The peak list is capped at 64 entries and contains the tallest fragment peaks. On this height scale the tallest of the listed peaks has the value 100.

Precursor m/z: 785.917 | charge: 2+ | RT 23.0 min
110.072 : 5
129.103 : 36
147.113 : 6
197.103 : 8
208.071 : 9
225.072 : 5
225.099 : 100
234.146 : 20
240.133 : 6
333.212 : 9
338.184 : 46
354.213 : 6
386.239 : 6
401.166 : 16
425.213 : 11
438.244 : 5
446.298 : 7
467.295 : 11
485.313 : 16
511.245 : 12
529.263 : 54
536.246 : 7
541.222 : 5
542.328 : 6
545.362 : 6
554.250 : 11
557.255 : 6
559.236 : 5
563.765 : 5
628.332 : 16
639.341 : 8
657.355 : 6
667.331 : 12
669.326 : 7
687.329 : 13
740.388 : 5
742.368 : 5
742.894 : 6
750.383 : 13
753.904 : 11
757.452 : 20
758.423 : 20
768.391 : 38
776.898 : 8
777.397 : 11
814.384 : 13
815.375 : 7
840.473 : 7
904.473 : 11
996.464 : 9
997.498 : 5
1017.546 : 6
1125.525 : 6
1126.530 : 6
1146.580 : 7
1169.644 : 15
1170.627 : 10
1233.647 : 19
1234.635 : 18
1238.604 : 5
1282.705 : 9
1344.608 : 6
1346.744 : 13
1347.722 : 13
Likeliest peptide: SHISEIM(+15.99)PDVLVSK
Confidence: 99%
Intensity explained: 52%
Protein match: Flavorubredoxin (SAMN02745219_01640, A0A1M6G5M6)
Measured neutral mass: 1569.819 Da
Termini: one end was not made by the enzyme
Order not shown by the fragments: S1-H2, P8-D9
Peak annotations:
225.099,b2
338.184,b3
129.103,y1-H2O
757.452,y7
234.146,y2
1233.647,y11
1169.644,y11-CH4SO
1346.744,y12
814.384,b7
750.383,b7-CH4SO
667.331,b6
904.473,y8
425.213,b4
554.250,b5
777.397,p-NH3^2
333.212,y3
776.898,p-H2O^2
197.103,a2
536.246,b5-H2O
446.298,y4
1126.530,b10 13C
545.362,y5
1125.525,b10
147.113,y1
1017.546,y9
1238.604,b11
110.072,imm(H)

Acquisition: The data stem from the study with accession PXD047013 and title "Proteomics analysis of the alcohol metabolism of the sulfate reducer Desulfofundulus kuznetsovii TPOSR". Taxonomy: Desulfofundulus sp. TPOSR. The sample: strain: TPOSR (DSM 110707); genome: GCF_011393055.1; material: cells; treatment: lactate (20 mM) as electron donor; time: mid-exponential phase. Cleaved with trypsin. Spectra were acquired by HCD fragmentation; the instrument was Orbitrap Exploris 480.